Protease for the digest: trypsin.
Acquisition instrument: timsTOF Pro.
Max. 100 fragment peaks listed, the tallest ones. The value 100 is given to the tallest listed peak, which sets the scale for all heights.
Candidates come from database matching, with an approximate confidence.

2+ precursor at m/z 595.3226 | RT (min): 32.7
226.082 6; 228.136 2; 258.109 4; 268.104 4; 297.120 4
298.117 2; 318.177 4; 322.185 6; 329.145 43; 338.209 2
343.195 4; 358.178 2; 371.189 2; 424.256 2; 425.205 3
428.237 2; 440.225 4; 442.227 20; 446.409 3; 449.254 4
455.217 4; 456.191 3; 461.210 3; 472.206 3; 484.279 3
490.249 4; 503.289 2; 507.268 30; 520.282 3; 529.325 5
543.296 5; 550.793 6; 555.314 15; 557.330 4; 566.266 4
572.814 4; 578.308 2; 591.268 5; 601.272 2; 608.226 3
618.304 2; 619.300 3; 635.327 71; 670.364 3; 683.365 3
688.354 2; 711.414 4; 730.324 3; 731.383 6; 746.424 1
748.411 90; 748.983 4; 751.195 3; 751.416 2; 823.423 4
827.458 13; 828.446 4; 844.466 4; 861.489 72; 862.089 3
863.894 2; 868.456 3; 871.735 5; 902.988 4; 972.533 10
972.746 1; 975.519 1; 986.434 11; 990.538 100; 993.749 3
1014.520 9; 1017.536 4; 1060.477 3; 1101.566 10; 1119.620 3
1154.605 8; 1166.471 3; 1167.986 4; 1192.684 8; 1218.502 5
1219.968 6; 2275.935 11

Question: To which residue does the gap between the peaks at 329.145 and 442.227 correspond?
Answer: The match is leucine or isoleucine (L/I): gap 113.082, residue mass 113.084.

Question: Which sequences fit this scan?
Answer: AQEILQNAFR
ID confidence: confident, 99%

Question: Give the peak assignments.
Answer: y8 = 990.538, y6 = 748.411, y7 = 861.489, y5 = 635.327, b3 = 329.145, y4 = 507.268, b4 = 442.227, b5 = 555.314, y8-18 = 972.533, y9-17 = 1101.566, y6-17 = 731.383, y2 = 322.185, y9-18^2 = 550.793, internal-QE = 258.109, y4-17 = 490.249, y7-17 = 844.466, b4-17 = 425.205, internal-QEIL = 484.279, b8 = 868.456, b6 = 683.365, y5-17 = 618.304

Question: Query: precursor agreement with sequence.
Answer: Computed m/z 595.3198, giving +4.6 ppm error.

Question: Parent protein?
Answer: L-rhamnose isomerase / sugar isomerase (SAMN05444388_11284, A0A1M5TXK0), residues 369 to 378; number of other genes with the same peptide: 1.

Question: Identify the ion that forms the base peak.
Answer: The peak at m/z 990.538 belongs to y8, i.e. the last 8 residues (EILQNAFR), charge 1+.